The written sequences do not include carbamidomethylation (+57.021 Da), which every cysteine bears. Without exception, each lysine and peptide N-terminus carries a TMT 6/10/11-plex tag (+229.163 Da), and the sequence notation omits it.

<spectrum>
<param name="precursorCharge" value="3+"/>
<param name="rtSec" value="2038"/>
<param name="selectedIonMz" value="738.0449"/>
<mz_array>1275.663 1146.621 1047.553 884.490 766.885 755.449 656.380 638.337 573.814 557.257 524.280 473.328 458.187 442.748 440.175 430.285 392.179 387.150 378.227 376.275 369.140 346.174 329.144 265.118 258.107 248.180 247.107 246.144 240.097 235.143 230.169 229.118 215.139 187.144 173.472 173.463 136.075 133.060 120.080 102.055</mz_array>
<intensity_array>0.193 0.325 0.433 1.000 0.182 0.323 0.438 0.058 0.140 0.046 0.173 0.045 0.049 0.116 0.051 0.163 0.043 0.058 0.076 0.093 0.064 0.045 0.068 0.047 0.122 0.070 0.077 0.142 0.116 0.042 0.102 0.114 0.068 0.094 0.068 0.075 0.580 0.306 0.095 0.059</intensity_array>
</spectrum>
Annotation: 133.06 y1 +N | 246.14 y2 +I | 430.29 b2 +SL | 656.38 b4 +PE | 755.45 b5 +V | 884.49 b6 +E | 1047.55 b7 +Y | 1146.62 b8 +V | 1275.66 b9 +E | 229.12 y2-NH3 | 187.14 internal TI-CO | 215.14 internal TI | 240.10 internal EQ-H2O | 247.11 internal YT-H2O | 258.11 internal EQ | 265.12 internal YT | 329.14 internal QEA | 369.14 internal EQE-H2O | 387.15 internal EQE | 392.18 internal VEY | 458.19 internal EQEA | 102.06 E immonium | 136.08 Y immonium | 230.17 tag ion
Ranking:
- SLPEVEYVEQEAVYTIN (confidence 99%)
Modified residues: only the fixed ones
Chemical formula: C97[13C]4H155N20[15N]O34
Monoisotopic mass: 2211.1150 Da
Error: -1.0 ppm
Cleavages seen: 9 of 16
Peptide ends: one end was not made by the enzyme

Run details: This sample is of Thermochaetoides thermophila origin. Recorded for this sample: strain: CGMCC 3.17990; material: mycelium; medium: CCM medium; time: 3 days growth; temperature: 30, 50 and 55 °C mixed in one TMT set; fraction: 5. The enzyme used for digestion was trypsin. These are HCD spectra acquired on Q Exactive Plus.